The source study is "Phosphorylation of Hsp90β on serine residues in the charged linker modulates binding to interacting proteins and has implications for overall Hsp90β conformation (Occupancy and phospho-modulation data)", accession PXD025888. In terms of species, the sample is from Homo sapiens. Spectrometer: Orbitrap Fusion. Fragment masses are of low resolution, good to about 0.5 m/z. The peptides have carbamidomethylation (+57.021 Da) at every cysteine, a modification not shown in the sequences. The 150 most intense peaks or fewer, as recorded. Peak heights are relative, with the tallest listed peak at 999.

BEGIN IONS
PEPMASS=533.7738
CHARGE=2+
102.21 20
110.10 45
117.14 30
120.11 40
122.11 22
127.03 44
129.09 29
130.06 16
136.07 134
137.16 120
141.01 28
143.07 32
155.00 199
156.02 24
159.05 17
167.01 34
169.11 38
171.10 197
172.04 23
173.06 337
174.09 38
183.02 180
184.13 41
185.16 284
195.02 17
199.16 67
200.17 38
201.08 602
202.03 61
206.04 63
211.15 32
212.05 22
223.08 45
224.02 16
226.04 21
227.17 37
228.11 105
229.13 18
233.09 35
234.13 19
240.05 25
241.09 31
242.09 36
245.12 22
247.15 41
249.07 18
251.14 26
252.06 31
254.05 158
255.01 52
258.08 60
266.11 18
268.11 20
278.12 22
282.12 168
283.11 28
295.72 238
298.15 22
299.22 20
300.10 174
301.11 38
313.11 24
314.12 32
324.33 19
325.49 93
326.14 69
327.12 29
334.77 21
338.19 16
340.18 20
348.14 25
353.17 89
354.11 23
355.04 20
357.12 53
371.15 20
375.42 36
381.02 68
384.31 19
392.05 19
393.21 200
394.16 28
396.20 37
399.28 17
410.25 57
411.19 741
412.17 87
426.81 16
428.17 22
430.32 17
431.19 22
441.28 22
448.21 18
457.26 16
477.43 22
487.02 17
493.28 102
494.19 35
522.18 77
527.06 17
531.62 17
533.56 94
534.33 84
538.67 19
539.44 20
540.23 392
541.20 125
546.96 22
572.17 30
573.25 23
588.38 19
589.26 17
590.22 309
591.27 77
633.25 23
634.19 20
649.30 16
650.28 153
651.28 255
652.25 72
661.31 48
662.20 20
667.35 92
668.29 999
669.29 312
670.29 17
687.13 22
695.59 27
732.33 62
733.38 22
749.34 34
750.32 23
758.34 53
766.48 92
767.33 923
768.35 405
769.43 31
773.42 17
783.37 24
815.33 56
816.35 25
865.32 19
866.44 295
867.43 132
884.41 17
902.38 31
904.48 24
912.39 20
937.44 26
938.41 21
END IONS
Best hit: EAVVQEPER(+10)
Estimated confidence: 0.99
Elemental formula: C38[13C]6H73N9[15N]4O17; Matched intensity: 57%; Source protein: Probable ATP-dependent RNA helicase DDX27 (DDX27, Q96GQ7); Organism: Homo sapiens
What each peak is: 668.29 is y5; 767.33 is y6; 411.19 is y3; 201.08 is b2; 768.35 is y6 isotope; 540.23 is y4; 173.06 is a2; 669.29 is y5 isotope; 866.44 is y7; 185.16 is y1; 651.28 is y5-NH3; 393.21 is y3-H2O; 183.02 is b2-H2O; 300.10 is b3; 282.12 is b3-H2O; 650.28 is y5-H2O; 867.43 is y7 isotope; 541.20 is y4 isotope; 412.17 is y3 isotope; 522.18 is y4-H2O; 652.25 is y5-NH3 isotope; 749.34 is y6-H2O; 314.12 is y2; 937.44 is y8